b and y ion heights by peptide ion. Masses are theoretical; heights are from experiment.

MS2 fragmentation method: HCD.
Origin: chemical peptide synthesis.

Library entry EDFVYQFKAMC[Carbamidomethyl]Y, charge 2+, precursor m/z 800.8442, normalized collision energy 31
Mz 182.081 Int 22 "y1"
Mz 245.077 Int 99 "b2"
Mz 342.112 Int 60 "y2"
Mz 392.145 Int 100 "b3"
Mz 474.209 Int 4 "y7++"
Mz 491.214 Int 27 "b4"
Mz 544.189 Int 3 "y4"
Mz 654.277 Int 7 "b5"
Mz 672.284 Int 36 "y5"
Mz 782.336 Int 5 "b6"
Mz 819.353 Int 44 "y6"
Mz 929.404 Int 22 "b7"
Mz 947.411 Int 23 "y7"
Mz 1110.475 Int 59 "y8"
Mz 1128.536 Int 13 "b9"
Mz 1209.543 Int 8 "y9"
Mz 1259.577 Int 7 "b10"
Mz 1356.612 Int 2 "y10"

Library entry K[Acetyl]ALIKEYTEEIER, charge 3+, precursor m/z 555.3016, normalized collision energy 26
Mz 175.119 Int 9 "y1"
Mz 242.150 Int 32 "b2"
Mz 304.162 Int 8 "y2"
Mz 355.234 Int 27 "b3"
Mz 363.231 Int 6 "b6++"
Mz 388.693 Int 6 "y6++"
Mz 417.246 Int 19 "y3"
Mz 444.763 Int 11 "b7++"
Mz 468.318 Int 8 "b4"
Mz 470.225 Int 2 "y7++"
Mz 495.287 Int 11 "b8++"
Mz 546.288 Int 38 "y4"
Mz 559.808 Int 8 "b9++"
Mz 598.793 Int 44 "y9++"
Mz 624.330 Int 8 "b10++"
Mz 655.335 Int 39 "y10++"
Mz 675.331 Int 40 "y5"
Mz 711.877 Int 100 "y11++"
Mz 725.456 Int 14 "b6"
Mz 747.396 Int 52 "y12++"
Mz 776.378 Int 33 "y6"
Mz 888.519 Int 10 "b7"
Mz 939.442 Int 17 "y7"
Mz 989.567 Int 2 "b8"
Mz 1068.484 Int 19 "y8"
Mz 1196.579 Int 5 "y9"
Mz 1247.652 Int 1 "b10"

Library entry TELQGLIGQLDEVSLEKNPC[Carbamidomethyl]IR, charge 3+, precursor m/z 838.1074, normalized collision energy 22
Mz 231.098 Int 19 "b2"
Mz 344.182 Int 11 "b3"
Mz 472.240 Int 14 "b4"
Mz 529.262 Int 3 "b5"
Mz 642.346 Int 17 "b6"
Mz 730.364 Int 3 "y12++"
Mz 755.430 Int 19 "b7"
Mz 786.906 Int 6 "y13++"
Mz 787.424 Int 3 "y6"
Mz 850.935 Int 11 "y14++"
Mz 879.446 Int 100 "y15++"
Mz 935.988 Int 69 "y16++"
Mz 992.530 Int 19 "y17++"
Mz 1021.041 Int 78 "y18++"
Mz 1085.070 Int 31 "y19++"
Mz 1141.612 Int 17 "y20++"

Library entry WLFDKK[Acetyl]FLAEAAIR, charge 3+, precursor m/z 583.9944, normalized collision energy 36
Mz 175.119 Int 24 "y1"
Mz 288.203 Int 6 "y2"
Mz 300.171 Int 14 "b2"
Mz 359.240 Int 15 "y3"
Mz 430.277 Int 47 "y4"
Mz 504.271 Int 4 "b7++"
Mz 559.320 Int 51 "y5"
Mz 594.859 Int 11 "y10++"
Mz 630.357 Int 100 "y6"
Mz 652.372 Int 6 "y11++"
Mz 690.361 Int 13 "b5"
Mz 725.906 Int 9 "y12++"
Mz 743.441 Int 54 "y7"
Mz 782.448 Int 6 "y13++"
Mz 860.466 Int 5 "b6"
Mz 890.509 Int 85 "y8"
Mz 1007.535 Int 7 "b7"
Mz 1060.615 Int 40 "y9"
Mz 1188.710 Int 4 "y10"
Mz 1303.737 Int 5 "y11"

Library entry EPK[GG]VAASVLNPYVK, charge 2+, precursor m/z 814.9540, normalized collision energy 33
Mz 147.113 Int 8 "y1"
Mz 227.103 Int 1 "b2"
Mz 246.181 Int 15 "y2"
Mz 409.245 Int 5 "y3"
Mz 469.241 Int 23 "b3"
Mz 505.287 Int 6 "b9++"
Mz 506.297 Int 93 "y4"
Mz 568.309 Int 4 "b4"
Mz 620.340 Int 29 "y5"
Mz 692.367 Int 8 "b12++"
Mz 701.906 Int 4 "y12++"
Mz 710.383 Int 2 "b6"
Mz 733.424 Int 21 "y6"
Mz 750.433 Int 13 "y13++"
Mz 832.493 Int 13 "y7"
Mz 896.484 Int 1 "b8"
Mz 919.525 Int 40 "y8"
Mz 990.562 Int 52 "y9"
Mz 1061.599 Int 100 "y10"
Mz 1123.611 Int 3 "b10"
Mz 1160.667 Int 35 "y11"
Mz 1402.805 Int 4 "y12"

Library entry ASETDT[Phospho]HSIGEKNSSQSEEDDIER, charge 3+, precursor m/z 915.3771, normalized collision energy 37
Mz 159.076 Int 17 "b2"
Mz 175.119 Int 36 "y1"
Mz 304.162 Int 8 "y2"
Mz 417.246 Int 41 "y3"
Mz 532.273 Int 43 "y4"
Mz 647.299 Int 21 "y5"
Mz 768.842 Int 10 "y13++"
Mz 776.342 Int 33 "y6"
Mz 861.874 Int 6 "y15++"
Mz 905.385 Int 34 "y7"
Mz 961.932 Int 11 "y17++"
Mz 992.417 Int 100 "y8"
Mz 1030.462 Int 11 "y18++"
Mz 1120.475 Int 31 "y9"
Mz 1207.507 Int 42 "y10"
Mz 1294.539 Int 43 "y11"
Mz 1408.582 Int 27 "y12"

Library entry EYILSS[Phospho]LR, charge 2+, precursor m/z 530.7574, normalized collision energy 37
Mz 175.119 Int 100 "y1"
Mz 288.203 Int 41 "y2"
Mz 293.113 Int 47 "b2"
Mz 655.317 Int 27 "y5"
Mz 768.402 Int 13 "y6"